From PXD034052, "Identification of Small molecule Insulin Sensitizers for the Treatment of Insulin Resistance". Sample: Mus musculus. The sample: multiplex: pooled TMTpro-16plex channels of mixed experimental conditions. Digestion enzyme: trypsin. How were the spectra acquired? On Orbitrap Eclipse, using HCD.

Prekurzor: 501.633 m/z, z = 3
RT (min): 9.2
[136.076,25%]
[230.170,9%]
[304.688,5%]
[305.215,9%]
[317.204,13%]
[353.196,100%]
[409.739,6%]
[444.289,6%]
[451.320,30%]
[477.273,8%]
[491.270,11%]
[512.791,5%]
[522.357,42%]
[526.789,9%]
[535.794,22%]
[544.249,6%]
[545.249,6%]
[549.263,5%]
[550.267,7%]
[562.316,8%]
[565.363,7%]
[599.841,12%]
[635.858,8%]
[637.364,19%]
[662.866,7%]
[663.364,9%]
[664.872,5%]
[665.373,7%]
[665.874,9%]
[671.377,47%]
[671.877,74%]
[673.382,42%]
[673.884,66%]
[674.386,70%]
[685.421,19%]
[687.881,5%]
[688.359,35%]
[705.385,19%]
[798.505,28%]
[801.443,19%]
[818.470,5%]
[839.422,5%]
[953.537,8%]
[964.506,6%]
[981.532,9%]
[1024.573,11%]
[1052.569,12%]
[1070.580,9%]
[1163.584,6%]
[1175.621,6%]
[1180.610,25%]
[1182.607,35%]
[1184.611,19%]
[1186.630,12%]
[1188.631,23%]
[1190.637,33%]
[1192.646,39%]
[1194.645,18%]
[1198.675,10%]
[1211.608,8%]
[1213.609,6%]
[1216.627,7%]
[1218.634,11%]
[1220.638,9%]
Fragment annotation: {"451.320": "y1 +K[TMTpro]", "522.357": "y2 +A", "685.421": "y3 +Y", "798.505": "y4 +L", "705.385": "b3 +[TMTpro]-RED", "353.196": "b3²⁺", "818.470": "b4 +L", "409.739": "b4²⁺", "981.532": "b5 +Y", "491.270": "b5²⁺", "1052.569": "b6 +A", "526.789": "b6²⁺", "1024.573": "y6-H2O", "688.359": "b3-NH3", "801.443": "b4-NH3", "964.506": "b5-NH3", "953.537": "a5", "136.076": "immonium Y", "305.215": "cleaved tag"}
Possible identities:
1. [TMTpro]-REDLYAK[TMTpro], probability 0.90
Modifications: a TMTpro tag on the N-terminus and a TMTpro tag on K7
Chemical formula: C55[13C]14H113N13[15N]4O19
Matched intensity: 34%
Bonds covered: 4 of 6
Protein's organism: Mus musculus